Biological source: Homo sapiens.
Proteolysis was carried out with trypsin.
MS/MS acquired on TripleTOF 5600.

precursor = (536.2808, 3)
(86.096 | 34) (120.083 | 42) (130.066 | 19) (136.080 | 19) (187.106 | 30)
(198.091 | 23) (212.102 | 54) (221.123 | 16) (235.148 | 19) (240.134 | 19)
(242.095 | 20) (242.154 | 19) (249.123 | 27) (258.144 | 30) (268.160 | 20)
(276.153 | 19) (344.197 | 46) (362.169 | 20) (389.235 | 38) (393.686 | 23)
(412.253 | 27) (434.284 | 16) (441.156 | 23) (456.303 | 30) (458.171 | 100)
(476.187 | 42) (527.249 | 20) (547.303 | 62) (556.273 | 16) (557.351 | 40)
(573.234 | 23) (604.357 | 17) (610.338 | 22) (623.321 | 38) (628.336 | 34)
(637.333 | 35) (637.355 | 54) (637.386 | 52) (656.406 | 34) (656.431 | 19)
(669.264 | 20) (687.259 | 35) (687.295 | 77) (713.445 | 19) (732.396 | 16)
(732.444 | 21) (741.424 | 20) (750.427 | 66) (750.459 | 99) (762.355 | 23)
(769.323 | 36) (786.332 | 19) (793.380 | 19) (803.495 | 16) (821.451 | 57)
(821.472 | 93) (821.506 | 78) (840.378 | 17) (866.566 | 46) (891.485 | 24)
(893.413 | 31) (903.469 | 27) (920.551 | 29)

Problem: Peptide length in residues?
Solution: The peptide is 14 residues long.

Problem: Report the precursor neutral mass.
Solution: Multiplying (m/z − 1.00728) by 3 gives a neutral mass of 1605.821 Da.

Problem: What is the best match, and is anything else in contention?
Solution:
#1 QMTDPNVALTFLEK (prob. 90%)

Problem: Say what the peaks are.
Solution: 86.096 [immonium L/I]; 120.083 [immonium F]; 130.066 [y2-17^2]; 242.095 [b2-18]; 258.144 [y2-18]; 276.153 [y2]; 389.235 [y3]; 458.171 [b4-18]; 476.187 [b4]; 573.234 [b5]; 637.355 [y5]; 669.264 [b6-18]; 687.259 [b6]; 750.427 [y6]; 769.323 [b7-17]; 786.332 [b7]; 821.472 [y7]; 920.551 [y8]

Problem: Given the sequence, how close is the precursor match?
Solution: The m/z calculates to 536.2764, so the error is +8.3 ppm.

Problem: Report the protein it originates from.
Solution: 26S proteasome non-ATPase regulatory subunit 13 (PSMD13, Q9UNM6), residues 86 to 99.

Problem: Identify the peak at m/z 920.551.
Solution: The ion observed at m/z 920.551 is y8. It represents the last 8 residues (VALTFLEK), charge 1+.